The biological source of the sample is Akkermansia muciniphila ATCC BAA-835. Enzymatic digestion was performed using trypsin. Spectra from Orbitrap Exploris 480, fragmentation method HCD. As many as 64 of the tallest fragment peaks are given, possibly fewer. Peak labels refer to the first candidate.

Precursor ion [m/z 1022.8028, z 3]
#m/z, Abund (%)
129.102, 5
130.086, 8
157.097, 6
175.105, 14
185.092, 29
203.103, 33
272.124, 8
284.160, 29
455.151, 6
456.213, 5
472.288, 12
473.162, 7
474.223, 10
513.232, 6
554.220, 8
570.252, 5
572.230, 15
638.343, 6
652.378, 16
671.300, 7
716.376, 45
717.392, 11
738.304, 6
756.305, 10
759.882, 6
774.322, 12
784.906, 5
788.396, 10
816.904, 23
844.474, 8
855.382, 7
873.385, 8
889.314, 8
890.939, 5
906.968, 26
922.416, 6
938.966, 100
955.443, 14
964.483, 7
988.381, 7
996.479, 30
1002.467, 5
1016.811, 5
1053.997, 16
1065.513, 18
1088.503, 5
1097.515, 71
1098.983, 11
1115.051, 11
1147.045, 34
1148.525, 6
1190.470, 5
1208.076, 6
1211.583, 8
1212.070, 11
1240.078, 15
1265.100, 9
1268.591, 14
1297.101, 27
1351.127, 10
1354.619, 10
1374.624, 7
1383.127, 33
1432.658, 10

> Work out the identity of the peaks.
938.966	y19²⁺
1097.515	y22²⁺
716.376	y6
1147.045	y23²⁺
203.103	b2
1383.127	y29²⁺
996.479	y20²⁺
284.160	b3-H2O
185.092	b2-H2O
1297.101	y27²⁺
906.968	y19-CH4SO²⁺
816.904	y17²⁺
1065.513	y22-CH4SO²⁺
1053.997	y21²⁺
652.378	y6-CH4SO
1240.078	y25²⁺
175.105	a2
1268.591	y26²⁺
955.443	y30³⁺
774.322	b9
472.288	y4
1115.051	y23-CH4SO²⁺
1354.619	y28²⁺
1432.658	y30²⁺
1351.127	y29-CH4SO²⁺
788.396	y16²⁺
474.223	b5
756.305	b9-H2O
1265.100	y27-CH4SO²⁺
1211.583	y24²⁺
844.474	y7
873.385	b10
272.124	internal-VGD
964.483	y20-CH4SO²⁺
855.382	b10-H2O
1374.624	y29-NH3²⁺
157.097	internal-VG
922.416	y29³⁺
513.232	b6-H2O
759.882	y15²⁺
1208.076	y25-CH4SO²⁺
638.343	y12²⁺
784.906	y17-CH4SO²⁺
1190.470	b13
129.102	internal-VG-CO
1016.811	precursor-H2O³⁺
456.213	b5-H2O
570.252	b7-H2O
1088.503	y22-H2O²⁺

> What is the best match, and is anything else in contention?
TTVGDGGGEVSDDPFGGGGESSSGLKPM[Oxidation]PSIR, 0.99